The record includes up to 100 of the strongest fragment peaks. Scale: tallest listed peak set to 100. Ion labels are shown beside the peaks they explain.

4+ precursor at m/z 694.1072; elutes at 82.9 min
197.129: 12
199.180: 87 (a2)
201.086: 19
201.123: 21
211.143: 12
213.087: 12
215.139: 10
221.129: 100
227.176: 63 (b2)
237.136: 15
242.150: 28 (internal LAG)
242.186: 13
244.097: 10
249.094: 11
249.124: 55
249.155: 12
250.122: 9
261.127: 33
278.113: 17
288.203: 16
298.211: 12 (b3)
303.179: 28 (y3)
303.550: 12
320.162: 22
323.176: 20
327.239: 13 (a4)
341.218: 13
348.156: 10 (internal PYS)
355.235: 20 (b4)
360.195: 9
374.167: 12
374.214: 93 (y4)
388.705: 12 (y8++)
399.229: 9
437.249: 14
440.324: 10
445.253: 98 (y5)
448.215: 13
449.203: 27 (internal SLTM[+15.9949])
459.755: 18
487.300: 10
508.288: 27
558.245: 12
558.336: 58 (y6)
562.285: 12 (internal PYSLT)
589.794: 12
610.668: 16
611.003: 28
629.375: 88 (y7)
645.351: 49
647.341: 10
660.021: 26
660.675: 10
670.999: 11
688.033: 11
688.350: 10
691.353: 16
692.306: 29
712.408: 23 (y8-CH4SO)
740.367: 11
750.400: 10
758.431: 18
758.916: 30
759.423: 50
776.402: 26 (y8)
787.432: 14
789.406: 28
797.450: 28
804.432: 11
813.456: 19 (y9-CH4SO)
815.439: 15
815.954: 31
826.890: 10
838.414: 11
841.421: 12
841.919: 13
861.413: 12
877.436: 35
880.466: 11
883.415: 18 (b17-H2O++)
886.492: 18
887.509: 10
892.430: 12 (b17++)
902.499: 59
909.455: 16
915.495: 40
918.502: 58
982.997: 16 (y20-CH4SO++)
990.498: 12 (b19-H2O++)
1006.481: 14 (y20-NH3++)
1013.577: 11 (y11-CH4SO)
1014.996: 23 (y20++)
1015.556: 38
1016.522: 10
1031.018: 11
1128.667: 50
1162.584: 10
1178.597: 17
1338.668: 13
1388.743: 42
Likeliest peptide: ILAGLYNPGDGHIDPYSLTM[+15.9949]ALAAGAR
ID confidence: very likely
Alternatives: -
Mods: oxidation on M20
Chemical formula: C123H193N33O38S
Theoretical neutral mass: 2772.3905 Da
Explained intensity: 35%
Cleavages seen: 11 of 26
Protein: Dimethylglycine dehydrogenase (DMGDH, F1MDJ6)
Protein positions: 181-207
Protein's organism: Bos taurus
Looks chimeric with: LM[+15.9949]LLLEVISGER, charge 2, m/z 694.90; its peaks: b2 (261.127); y4 (448.215); y7 (789.406); y8 (902.499); y10 (1128.667)

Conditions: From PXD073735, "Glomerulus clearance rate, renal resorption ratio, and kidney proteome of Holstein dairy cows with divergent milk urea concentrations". Taxonomy: Bos taurus. Experimental condition: strain: German Holstein; material: kidney cortex and medulla; medium: total mixed ration, 15% crude protein. The protease here was trypsin. Note that the instrument was Q Exactive HF.